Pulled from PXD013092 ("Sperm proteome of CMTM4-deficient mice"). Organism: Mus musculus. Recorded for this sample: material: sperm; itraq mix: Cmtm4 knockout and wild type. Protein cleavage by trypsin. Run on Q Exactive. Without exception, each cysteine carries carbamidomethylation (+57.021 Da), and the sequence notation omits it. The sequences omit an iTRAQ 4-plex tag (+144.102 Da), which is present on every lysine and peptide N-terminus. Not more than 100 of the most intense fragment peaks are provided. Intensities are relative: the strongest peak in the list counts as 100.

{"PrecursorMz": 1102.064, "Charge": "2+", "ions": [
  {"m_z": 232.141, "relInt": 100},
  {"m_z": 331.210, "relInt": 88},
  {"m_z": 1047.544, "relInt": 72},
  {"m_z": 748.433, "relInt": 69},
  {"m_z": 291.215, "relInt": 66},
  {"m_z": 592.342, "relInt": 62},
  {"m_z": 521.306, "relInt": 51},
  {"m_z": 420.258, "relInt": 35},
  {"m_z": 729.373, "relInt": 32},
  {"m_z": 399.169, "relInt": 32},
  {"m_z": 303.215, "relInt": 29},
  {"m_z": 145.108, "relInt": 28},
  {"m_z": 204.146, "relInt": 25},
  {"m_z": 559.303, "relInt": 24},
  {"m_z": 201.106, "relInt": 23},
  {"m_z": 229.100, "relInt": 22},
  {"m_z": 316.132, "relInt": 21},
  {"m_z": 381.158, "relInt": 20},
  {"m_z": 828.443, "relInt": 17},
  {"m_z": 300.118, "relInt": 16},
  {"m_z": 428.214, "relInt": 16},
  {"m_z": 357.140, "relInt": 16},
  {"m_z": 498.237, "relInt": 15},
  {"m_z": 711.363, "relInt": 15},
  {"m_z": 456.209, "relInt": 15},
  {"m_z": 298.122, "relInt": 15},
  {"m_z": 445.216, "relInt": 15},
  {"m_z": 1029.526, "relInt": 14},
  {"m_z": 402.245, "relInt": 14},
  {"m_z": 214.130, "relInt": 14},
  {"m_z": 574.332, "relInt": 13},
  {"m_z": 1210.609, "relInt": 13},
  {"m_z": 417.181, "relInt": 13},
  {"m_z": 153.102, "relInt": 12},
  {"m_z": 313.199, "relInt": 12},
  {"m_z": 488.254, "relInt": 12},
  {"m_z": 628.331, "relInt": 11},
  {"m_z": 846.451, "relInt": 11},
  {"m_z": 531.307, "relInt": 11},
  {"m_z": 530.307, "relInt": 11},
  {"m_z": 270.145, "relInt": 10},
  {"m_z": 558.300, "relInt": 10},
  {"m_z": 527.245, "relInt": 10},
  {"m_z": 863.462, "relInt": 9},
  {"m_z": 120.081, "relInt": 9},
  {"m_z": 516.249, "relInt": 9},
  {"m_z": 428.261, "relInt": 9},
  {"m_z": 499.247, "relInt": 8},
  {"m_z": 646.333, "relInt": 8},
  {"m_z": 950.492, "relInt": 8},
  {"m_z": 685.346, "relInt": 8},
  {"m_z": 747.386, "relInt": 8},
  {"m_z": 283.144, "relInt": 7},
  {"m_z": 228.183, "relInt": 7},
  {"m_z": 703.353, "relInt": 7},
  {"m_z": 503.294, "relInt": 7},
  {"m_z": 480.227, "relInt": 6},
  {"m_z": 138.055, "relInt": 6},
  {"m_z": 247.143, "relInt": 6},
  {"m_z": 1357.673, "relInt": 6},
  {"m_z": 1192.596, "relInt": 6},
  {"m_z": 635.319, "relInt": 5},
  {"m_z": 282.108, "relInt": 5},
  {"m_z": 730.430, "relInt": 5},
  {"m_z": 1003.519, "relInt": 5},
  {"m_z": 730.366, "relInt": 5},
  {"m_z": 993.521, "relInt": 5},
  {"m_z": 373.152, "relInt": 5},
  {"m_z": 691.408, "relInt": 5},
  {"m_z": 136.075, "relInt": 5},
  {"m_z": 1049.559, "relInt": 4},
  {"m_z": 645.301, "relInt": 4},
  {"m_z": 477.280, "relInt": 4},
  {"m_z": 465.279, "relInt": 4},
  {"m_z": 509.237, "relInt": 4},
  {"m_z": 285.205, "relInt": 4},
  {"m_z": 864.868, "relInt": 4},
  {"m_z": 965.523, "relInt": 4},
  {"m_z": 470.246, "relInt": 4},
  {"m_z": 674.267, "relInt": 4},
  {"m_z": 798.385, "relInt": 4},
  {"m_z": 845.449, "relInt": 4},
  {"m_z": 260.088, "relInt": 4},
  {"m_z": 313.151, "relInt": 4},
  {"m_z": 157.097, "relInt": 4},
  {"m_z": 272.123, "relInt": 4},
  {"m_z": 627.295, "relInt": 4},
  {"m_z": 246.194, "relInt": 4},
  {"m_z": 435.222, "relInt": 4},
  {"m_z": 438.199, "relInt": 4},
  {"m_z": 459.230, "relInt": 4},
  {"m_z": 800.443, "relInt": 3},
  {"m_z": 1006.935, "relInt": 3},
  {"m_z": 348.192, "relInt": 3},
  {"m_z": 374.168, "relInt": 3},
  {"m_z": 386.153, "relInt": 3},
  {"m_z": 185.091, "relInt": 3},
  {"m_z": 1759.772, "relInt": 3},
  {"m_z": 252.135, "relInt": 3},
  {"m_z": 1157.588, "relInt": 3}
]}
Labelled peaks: 291.215 -> y1 +K; 420.258 -> y2 +E; 521.306 -> y3 +T; 592.342 -> y4 +A; 691.408 -> y5 +V; 748.433 -> y6 +G; 863.462 -> y7 +D; 950.492 -> y8 +S; 1047.544 -> y9 +P; 1210.609 -> y10 +Y; 1357.673 -> y11 +F; 232.141 -> b1 +S; 331.210 -> b2 +V; 428.261 -> b3 +P; 559.303 -> b4 +M; 646.333 -> b5 +S; 747.386 -> b6 +T; 846.451 -> b7 +V; 993.521 -> b8 +F; 402.245 -> y2-H2O; 503.294 -> y3-H2O; 574.332 -> y4-H2O; 845.449 -> y7-H2O; 1029.526 -> y9-H2O; 1192.596 -> y10-H2O; 313.199 -> b2-H2O; 628.331 -> b5-H2O; 729.373 -> b6-H2O; 828.443 -> b7-H2O; 204.146 -> a1; 303.215 -> a2; 531.307 -> a4; 965.523 -> a8; 157.097 -> int GV; 185.091 -> int PS; 201.106 -> int PM-CO; 229.100 -> int PM; 247.143 -> int VF; 260.088 -> int SDG; 272.123 -> int DGV; 282.108 -> int PSD-H2O; 298.122 -> int PMS-H2O; 300.118 -> int PSD; 316.132 -> int PMS; 348.192 -> int TVF; 357.140 -> int PSDG; 417.181 -> int PMST; 435.222 -> int STVF; 456.209 -> int PSDGV; 516.249 -> int PMSTV; 527.245 -> int PSDGVA; 120.081 -> immonium F; 136.075 -> immonium Y; 145.108 -> intact tag
Best candidate: SVPMSTVFYPSDGVATEK
Probability: 99%
PTMs: only the fixed ones | Chemical formula: C93[13C]6H155N21[15N]2O31S | Bond coverage: 17 of 17 | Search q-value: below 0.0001 | Organism: Mus musculus | Neutral mass: 2202.113 Da | Order not shown by the fragments: none